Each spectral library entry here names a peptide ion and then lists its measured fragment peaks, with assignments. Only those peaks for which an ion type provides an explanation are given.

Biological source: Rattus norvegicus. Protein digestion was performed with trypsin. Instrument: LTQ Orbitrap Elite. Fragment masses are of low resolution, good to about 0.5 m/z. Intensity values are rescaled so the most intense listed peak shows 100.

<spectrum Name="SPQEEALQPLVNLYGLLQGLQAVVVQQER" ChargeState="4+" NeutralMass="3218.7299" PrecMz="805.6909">
<mz>424.33 432.32 560.35 561.31 571.35 641.43 642.38 643.39 659.37 660.44 678.09 710.58 734.67 758.46 759.54 819.71 857.61 877.30 883.44 884.59 901.22 928.73 929.60 933.64 957.93 1014.77 1056.55 1064.43 1093.74 1169.29 1182.44 1192.77 1226.85</mz>
<relInt>10 19 25 6 7 5 15 5 73 10 21 100 23 72 19 10 23 16 89 20 85 13 7 16 10 17 7 14 10 18 28 12 7</relInt>
<annotation>"b4-H2O" "y3" "y4" "y4 M+1" "b5" "y5-H2O" "b6" "b6 M+1" "y5" "y5 M+1" "y12^2" "b13^2" "y13^2" "y6" "y6 M+1" "y15^2" "y7" "b16^2" "b8" "b8 M+1" "y16^2" "y8" "y8 M+1" "b17^2" "y17^2" "y18^2" "y9" "y19^2" "b10" "y21^2" "b22^2" "b11" "y11"</annotation>
</spectrum>
ID confidence: very strong

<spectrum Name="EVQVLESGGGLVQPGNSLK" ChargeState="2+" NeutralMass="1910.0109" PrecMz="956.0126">
<mz>339.20 438.25 569.45 597.38 615.40 616.39 680.50 698.45 726.49 743.48 767.58 785.52 842.43 891.53 899.53 1012.66 1069.62 1126.77 1150.74 1168.69 1213.76 1296.74 1342.82 1455.94</mz>
<relInt>5 4 3 7 100 3 3 6 32 29 3 5 32 11 8 13 41 20 10 58 16 50 9 6</relInt>
<annotation>"b3-H2O" "b4-H2O" "b5" "y6-H2O" "y6" "y6 M+1" "b6-H2O" "b6" "y7-NH3" "y7" "b7-H2O" "b7" "b8 or y8" "y18^2" "b9" "y10" "y11" "y12" "b12-H2O" "b12" "y13" "b13" "y14" "y15"</annotation>
</spectrum>
ID confidence: very strong

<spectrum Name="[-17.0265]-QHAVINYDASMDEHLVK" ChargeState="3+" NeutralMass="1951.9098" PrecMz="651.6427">
<mz>221.02 249.01 320.11 391.20 419.21 436.31 479.74 496.38 515.38 532.34 607.33 618.32 625.28 711.61 740.38 741.43 768.05 798.05 809.47 817.55 852.84 871.44 872.42 924.43 958.56 959.57 995.48 1029.46 1030.62 1144.61 1145.63</mz>
<relInt>7 32 29 29 52 8 20 6 20 34 12 12 24 39 40 20 100 19 9 34 26 30 14 21 39 10 12 22 8 14 6</relInt>
<annotation>"a2" "b2" "b3" "a4" "b4" "y7^2" "y8^2" "y4" "y9^2" "b5 or b14^3" "b11^2 or y5-H2O" "a6" "y5" "y12^2" "y6" "y6 M+1" "y13^2" "b14^2" "b7" "y14^2" "y15^2" "y7" "y7 M+1" "b8" "y8" "y8 M+1" "b9" "y9" "y9 M+1" "y10" "y10 M+1"</annotation>
</spectrum>
ID confidence: very strong

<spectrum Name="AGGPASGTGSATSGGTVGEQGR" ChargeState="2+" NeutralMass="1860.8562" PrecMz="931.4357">
<mz>326.15 360.21 423.11 480.15 489.24 546.18 547.22 581.30 638.28 645.28 725.40 746.33 796.41 797.40 803.50 804.45 814.40 838.81 842.37 860.42 861.45 867.58 895.84 897.48 898.56 947.47 948.45 984.47 1030.59 1048.53 1049.62 1119.64 1120.58 1199.63 1206.65 1207.64 1263.60 1264.73 1298.68 1299.74 1316.78 1356.70 1364.77 1365.67 1403.68 1421.79 1422.87 1484.83 1508.98 1509.79 1562.79</mz>
<relInt>9 17 12 9 9 100 25 14 6 29 14 26 23 10 31 9 7 39 9 76 31 59 20 52 11 75 39 9 8 100 38 51 24 10 24 18 63 30 29 16 17 7 24 20 18 43 36 8 35 25 7</relInt>
<annotation>"a5" "y3" "b6-H2O" "b7-H2O" "y4" "y5" "y5 M+1" "b8-H2O" "b9-H2O" "y6" "b10-H2O" "y7" "b11-H2O" "b11-H2O M+1" "y8" "y8 M+1" "b11" "y19^2" "y9-H2O" "y9" "y9 M+1" "y20^2" "y21^2" "b12-H2O" "b12-H2O M+1" "y10" "y10 M+1" "b13-H2O" "y11-H2O" "y11" "y11 M+1" "y12" "y12 M+1" "b16-H2O" "y13" "y13 M+1" "y14" "y14 M+1" "b17-H2O" "b17-H2O M+1" "b17" "b18-NH3" "y15" "y15 M+1" "y16-H2O" "y16" "y16 M+1" "b19-H2O" "y17" "y17 M+1" "y18-NH3"</annotation>
</spectrum>
ID confidence: very strong

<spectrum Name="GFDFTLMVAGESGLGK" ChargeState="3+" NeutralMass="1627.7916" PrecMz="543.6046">
<mz>177.14 204.12 205.14 320.08 359.70 374.22 409.35 456.33 461.31 467.27 474.84 482.77 491.79 590.39 647.42 655.43 663.31 681.32 713.09 718.46 794.46 812.41 813.26 817.58 911.50 982.61</mz>
<relInt>4 3 4 5 13 8 11 16 10 5 10 6 30 14 100 9 6 16 17 43 6 29 2 9 30 2</relInt>
<annotation>"a2" "y2" "b2" "b3" "y8^2" "y4" "y9^2" "b8^2" "y5" "b4" "y10^2" "b9-H2O^2" "b9^2" "y6" "y7" "y13^2" "b6-H2O" "b6" "y14^2" "y8" "b7-H2O" "b7" "b7 M+1" "y9" "b8" "b9"</annotation>
</spectrum>
ID confidence: very strong